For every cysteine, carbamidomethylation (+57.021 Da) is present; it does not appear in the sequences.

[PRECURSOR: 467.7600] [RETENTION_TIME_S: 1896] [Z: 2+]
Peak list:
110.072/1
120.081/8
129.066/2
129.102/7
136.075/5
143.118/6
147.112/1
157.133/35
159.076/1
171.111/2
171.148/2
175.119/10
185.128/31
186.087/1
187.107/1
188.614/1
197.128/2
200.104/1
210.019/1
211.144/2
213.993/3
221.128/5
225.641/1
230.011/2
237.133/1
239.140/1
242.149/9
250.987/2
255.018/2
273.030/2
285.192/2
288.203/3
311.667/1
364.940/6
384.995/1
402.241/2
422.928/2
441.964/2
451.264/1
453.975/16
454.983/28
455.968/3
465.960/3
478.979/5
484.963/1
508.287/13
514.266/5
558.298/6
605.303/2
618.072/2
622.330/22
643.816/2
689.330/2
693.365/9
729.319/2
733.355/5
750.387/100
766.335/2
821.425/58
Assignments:
- 175.12: y1
- 288.20: y2
- 451.26: y3
- 508.29: y4
- 622.33: y5
- 311.67: y5^2+
- 693.37: y6
- 750.39: y7
- 821.43: y8
- 185.13: b2
- 242.15: b3
- 605.30: y5-NH3
- 733.36: y7-NH3
- 157.13: a2
- 129.07: int. AG
- 186.09: int. AN
- 200.10: int. AGA
- 136.08: imm Y
ID: IAGANGYLR (99%)
Mods: none
Chemical formula: C41H67N13O12
Intensity explained: 68%
From protein: Protein phosphatase 1 regulatory inhibitor subunit 16B (PPP1R16B, Q96T49)
Residues: 235-243

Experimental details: Sample: Homo sapiens. MS/MS fragmentation: HCD.